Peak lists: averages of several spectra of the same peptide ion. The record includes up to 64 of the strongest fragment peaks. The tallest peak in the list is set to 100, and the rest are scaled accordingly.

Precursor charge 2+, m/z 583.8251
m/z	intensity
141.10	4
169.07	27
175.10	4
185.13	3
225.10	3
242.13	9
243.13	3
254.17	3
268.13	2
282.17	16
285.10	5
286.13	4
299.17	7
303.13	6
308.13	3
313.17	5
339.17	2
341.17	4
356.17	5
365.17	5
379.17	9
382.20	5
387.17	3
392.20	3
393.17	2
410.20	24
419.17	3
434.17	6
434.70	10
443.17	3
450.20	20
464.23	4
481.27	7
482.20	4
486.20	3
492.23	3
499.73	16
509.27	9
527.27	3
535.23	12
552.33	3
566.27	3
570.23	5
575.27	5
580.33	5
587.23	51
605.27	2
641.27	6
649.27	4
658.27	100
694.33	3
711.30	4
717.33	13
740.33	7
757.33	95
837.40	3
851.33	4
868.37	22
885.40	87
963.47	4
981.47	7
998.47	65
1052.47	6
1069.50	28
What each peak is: 658.27 [y5]; 757.33 [y6]; 885.40 [y7]; 998.47 [y8]; 587.23 [y4]; 1069.50 [y9]; 169.07 [b2]; 410.20 [b4]; 868.37 [y7-NH3]; 450.20 [y3]; 282.17 [b3]; 499.73 [y8++]; 717.33 [b7]; 535.23 [y9++]; 379.17 [y6++]; 509.27 [b5]; 981.47 [y8-NH3]; 481.27 [a5]; 740.33 [y6-NH3]; 303.13 [y2]; 641.27 [y5-NH3]; 1052.47 [y9-NH3]; 580.33 [b6]; 570.23 [y4-NH3]; 285.10 [y2-H2O]; 382.20 [a4]; 175.10 [y1]; 141.10 [a2]; 443.17 [y7++]; 254.17 [a3]; 492.23 [b5-NH3]; 392.20 [b4-H2O]; 552.33 [a6]
Interpretation: PALQVAHFQR
Chance of being right: 0.99
Calculated mass: 1165.6356 Da
Share of listed intensity explained: 84%
Cleavages seen: 9 of 9

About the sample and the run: Origin (species): Rattus norvegicus. Fragmentation | CID. Fragment m/z values are accurate only to about 0.5.